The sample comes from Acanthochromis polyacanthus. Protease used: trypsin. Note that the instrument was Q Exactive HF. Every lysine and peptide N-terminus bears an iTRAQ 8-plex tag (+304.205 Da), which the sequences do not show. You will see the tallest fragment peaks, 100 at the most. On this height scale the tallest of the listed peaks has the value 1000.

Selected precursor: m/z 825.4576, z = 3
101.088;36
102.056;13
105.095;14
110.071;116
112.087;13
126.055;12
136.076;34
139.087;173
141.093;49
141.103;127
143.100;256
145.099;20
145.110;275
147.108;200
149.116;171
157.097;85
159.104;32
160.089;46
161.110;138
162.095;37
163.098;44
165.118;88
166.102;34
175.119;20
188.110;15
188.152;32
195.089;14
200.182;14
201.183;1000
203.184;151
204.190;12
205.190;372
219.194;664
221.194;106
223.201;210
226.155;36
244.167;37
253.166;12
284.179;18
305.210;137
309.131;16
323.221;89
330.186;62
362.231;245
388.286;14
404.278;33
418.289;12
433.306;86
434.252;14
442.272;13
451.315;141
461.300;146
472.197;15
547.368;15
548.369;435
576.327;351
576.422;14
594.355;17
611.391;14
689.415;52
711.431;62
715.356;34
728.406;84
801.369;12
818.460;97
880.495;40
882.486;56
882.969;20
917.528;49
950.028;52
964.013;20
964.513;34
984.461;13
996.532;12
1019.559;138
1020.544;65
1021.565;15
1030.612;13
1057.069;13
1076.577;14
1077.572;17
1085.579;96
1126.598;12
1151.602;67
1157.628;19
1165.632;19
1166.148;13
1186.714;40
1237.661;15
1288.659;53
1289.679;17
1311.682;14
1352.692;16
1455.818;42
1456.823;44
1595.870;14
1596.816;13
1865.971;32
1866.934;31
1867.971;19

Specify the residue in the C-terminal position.
The residue is lysine (K).

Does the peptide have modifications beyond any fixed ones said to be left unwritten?
No.

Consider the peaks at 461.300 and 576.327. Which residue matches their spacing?
The match is aspartate (D): gap 115.027, residue mass 115.027.

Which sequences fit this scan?
GVDIEVLRPGDGHNYPK (confidence 99%)

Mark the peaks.
102.056 = E immonium | 110.071 = H immonium | 112.087 = R-17 immonium | 136.076 = Y immonium | 305.210 = tag ion | 309.131 = internal-GHN | 362.231 = b(1) | 433.306 = a(2) | 451.315 = y(1) | 461.300 = b(2) | 472.197 = internal-GHNY | 548.369 = y(2) | 576.327 = b(3) | 689.415 = b(4) | 711.431 = y(3) | 728.406 = b(11)(2+) | 818.460 = b(5) | 882.486 = b(14)(2+) | 917.528 = b(6) | 950.028 = y(14)(2+) | 964.013 = b(15)(2+) | 964.513 = b(15)(2+) 13C | 1019.559 = y(6) | 1030.612 = b(7) | 1057.069 = y(16)(2+) | 1186.714 = b(8) | 1288.659 = y(9) | 1455.818 = b(11) | 1456.823 = b(11) 13C